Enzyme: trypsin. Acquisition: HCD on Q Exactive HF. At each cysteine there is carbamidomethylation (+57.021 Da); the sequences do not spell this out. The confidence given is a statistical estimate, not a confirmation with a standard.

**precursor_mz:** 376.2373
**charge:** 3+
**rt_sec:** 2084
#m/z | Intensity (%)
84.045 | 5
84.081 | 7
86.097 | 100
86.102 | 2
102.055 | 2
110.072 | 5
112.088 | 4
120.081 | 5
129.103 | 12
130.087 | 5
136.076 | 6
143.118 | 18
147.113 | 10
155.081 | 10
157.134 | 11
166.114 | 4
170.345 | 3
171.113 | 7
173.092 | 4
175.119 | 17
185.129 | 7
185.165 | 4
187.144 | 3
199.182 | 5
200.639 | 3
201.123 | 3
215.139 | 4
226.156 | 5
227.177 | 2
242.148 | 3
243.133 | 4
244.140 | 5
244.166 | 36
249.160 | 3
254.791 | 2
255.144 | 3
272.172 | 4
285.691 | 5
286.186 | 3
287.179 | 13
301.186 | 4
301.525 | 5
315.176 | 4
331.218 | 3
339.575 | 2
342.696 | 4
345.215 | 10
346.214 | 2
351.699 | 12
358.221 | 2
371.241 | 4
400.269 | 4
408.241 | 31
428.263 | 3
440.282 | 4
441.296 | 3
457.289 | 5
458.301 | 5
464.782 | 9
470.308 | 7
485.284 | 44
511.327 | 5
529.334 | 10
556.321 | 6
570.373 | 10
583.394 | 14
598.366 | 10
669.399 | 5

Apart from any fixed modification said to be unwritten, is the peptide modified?
No.

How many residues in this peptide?
The peptide is 11 residues long.

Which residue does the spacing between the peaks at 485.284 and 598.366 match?
The separation is 113.082, consistent with leucine or isoleucine (L/I) at residue mass 113.084.

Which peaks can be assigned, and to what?
y1 +K at 147.113, y2 +P at 244.166, y3 +T at 345.215, y4 +L at 458.301, y5 +A at 529.334, b2 +SR at 244.140, b3 +A at 315.176, b4 +L at 428.263, b5 +G at 485.284, b6 +I at 598.366, b7 +A at 669.399, y1-H2O at 129.103, y1-NH3 at 130.087, y2-H2O at 226.156, y4-H2O at 440.282, y5-H2O at 511.327, a3 at 287.179, a4 at 400.269, a5 at 457.289, a6 at 570.373, internal LG-CO at 143.118, internal AL-CO at 157.134, internal LG at 171.113, internal AL at 185.129, internal LT-CO at 187.144, internal LT at 215.139, internal ALG at 242.148, K-NH3 immonium at 84.081, L/I immonium at 86.097, R-NH3 immonium at 112.088

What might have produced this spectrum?
1. SRALGIALTPK (0.99)

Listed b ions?
b2, b3, b4, b5, b6 and b7.